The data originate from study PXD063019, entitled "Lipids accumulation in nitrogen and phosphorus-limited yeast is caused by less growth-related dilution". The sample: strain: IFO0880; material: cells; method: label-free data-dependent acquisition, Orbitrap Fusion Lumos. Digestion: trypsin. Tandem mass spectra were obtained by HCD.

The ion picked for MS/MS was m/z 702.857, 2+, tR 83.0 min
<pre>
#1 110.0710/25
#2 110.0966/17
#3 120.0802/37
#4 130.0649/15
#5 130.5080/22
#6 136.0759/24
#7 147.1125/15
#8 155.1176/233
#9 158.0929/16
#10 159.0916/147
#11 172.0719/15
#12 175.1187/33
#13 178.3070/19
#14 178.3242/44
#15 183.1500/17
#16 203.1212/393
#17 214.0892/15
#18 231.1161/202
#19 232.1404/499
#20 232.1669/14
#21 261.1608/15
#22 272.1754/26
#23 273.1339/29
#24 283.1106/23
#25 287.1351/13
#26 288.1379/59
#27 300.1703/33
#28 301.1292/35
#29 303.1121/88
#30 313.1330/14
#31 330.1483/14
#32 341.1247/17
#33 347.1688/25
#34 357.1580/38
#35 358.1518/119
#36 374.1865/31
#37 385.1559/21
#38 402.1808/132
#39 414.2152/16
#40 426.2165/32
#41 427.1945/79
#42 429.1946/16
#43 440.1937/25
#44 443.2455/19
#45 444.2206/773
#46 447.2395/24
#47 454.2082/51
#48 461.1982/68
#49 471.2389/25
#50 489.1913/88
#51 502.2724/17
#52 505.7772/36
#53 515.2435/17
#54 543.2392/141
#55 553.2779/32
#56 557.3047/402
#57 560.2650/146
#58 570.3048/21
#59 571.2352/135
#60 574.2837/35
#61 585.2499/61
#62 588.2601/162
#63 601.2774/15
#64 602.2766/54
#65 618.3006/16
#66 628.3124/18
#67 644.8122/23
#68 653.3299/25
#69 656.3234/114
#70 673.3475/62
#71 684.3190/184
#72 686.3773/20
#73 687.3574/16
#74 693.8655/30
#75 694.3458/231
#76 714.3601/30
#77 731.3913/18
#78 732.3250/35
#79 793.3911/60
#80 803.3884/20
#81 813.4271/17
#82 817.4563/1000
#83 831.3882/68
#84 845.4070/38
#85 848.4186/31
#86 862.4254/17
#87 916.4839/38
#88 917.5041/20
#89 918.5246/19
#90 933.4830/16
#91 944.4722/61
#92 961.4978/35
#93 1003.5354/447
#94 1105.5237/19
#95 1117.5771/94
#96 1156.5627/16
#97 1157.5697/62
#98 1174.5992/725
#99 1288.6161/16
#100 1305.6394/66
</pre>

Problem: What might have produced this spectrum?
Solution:
  VMGNWIFLPDGR [very strong, 99%]

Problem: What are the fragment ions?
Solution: 817.46 = y7, 444.22 = y4, 1174.60 = y10, 232.14 = y2, 1003.54 = y8, 557.30 = y5, 203.12 = a2, 694.35 = precursor-NH3^2+, 231.12 = b2, 684.32 = b6-NH3, 588.26 = b5, 159.09 = imm(W), 560.27 = a5, 571.24 = b5-NH3, 402.18 = b4, 358.15 = internal-GNW, 1117.58 = y9, 489.19 = internal-MGNW, 303.11 = internal-MGN, 427.19 = y4-NH3, 831.39 = b7-NH3, 1305.64 = y11, 1157.57 = y10-NH3, 944.47 = b8-NH3, 288.14 = b3, 120.08 = imm(F), 301.13 = internal-NW, 961.50 = b8, 300.17 = internal-WI, 175.12 = y1, 374.19 = a4, 848.42 = b7, 273.13 = internal-NW-CO, 272.18 = internal-WI-CO, 653.33 = y11^2+, 471.24 = internal-GNWI, 347.17 = y3, 447.24 = internal-WIF, 644.81 = y11-NH3^2+, 385.16 = b4-NH3, 502.27 = y8^2+, 414.22 = internal-NWI, 158.09 = y1-NH3, 1288.62 = y11-NH3, 172.07 = internal-GN, 261.16 = internal-IF

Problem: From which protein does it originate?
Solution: Glyoxal oxidase (Rt10032_c07g3146, A0A511KFH3, Rhodotorula toruloides), residues 337 to 348; the same sequence is also encoded elsewhere (other genes: 2).